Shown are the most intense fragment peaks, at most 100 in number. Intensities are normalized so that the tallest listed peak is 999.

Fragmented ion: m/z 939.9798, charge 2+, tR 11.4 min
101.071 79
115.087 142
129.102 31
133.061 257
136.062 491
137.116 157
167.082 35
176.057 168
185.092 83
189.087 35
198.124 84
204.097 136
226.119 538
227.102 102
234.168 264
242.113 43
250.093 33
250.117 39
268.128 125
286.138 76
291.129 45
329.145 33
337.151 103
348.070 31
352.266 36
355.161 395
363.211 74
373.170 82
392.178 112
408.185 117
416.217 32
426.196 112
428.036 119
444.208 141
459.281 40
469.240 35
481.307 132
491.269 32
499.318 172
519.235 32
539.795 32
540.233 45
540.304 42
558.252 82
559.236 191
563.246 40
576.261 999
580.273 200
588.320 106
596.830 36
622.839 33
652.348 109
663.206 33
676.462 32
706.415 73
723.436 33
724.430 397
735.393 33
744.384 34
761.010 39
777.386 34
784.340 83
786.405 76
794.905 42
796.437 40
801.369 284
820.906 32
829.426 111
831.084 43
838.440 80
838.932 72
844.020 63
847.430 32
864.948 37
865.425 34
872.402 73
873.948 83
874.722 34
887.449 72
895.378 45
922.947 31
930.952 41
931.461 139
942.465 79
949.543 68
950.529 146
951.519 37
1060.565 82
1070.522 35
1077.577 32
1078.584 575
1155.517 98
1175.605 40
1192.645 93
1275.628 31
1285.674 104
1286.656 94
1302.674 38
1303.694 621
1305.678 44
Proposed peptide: K[Label:13C(6)15N(2)]PK[Label:13C(6)15N(2)]EPQPEQPQPSTSAN (prob. 99%)
Chemical formula: C67[13C]12H127N19[15N]4O29 | Calculated mass: 1877.9454 Da | Bonds covered: 11 of 16 | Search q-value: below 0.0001 | Source protein: ATP-dependent RNA helicase DDX24 (DDX24, Q9GZR7) | Position in protein: 843-859 | Observed mass: 1877.945 Da
Matched peaks: 101.071 is imm Q, 133.061 is y1, 167.082 is int PS-18, 185.092 is int PS, 189.087 is int ST, 198.124 is int PQ-28, 204.097 is y2, 226.119 is int PQ, 227.102 is int EP, 234.168 is b2, 268.128 is int PST-18, 286.138 is int PST, 291.129 is y3, 337.151 is int EPQ-18, 352.266 is b3-18, 355.161 is int EPQ, 363.211 is int PK[Label:13C(6)15N(2)]E, 373.170 is int PSTS, 392.178 is y4, 444.208 is int PSTSA, 481.307 is b4-18, 491.269 is int K[Label:13C(6)15N(2)]EPQ, 499.318 is b4, 539.795 is b9(2+), 558.252 is y6-18, 559.236 is y6-17, 576.261 is y6, 580.273 is int PQPEQ, 588.320 is b10(2+), 652.348 is b11(2+), 706.415 is b6-18, 724.430 is b6, 735.393 is b13-18(2+), 744.384 is b13(2+), 784.340 is y8-17, 786.405 is b14-17(2+), 794.905 is b14(2+), 801.369 is y8, 829.426 is b15-18(2+), 838.440 is b15(2+), 864.948 is b16-18(2+), 873.948 is b16(2+), 931.461 is p-17(2+), 950.529 is b8, 1060.565 is b9-18, 1078.584 is b9, 1155.517 is y11, 1285.674 is b11-18, 1286.656 is b11-17, 1303.694 is b11

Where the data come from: Taxonomy: Homo sapiens. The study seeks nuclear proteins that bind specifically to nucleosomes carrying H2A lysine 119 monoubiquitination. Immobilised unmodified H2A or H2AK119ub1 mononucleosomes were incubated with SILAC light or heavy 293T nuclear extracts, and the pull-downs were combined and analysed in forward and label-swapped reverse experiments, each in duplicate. Recorded for this sample: strain: HEK293T; material: nuclear extract pull-down; extract: mononucleosome pull-down, in-gel digest; bait: H2AK119ub1 mononucleosome and unmodified H2A mononucleosome mixed. Enzymatic digestion was performed using trypsin. The peptide ions were fragmented by HCD; the mass spectrometer was Q Exactive.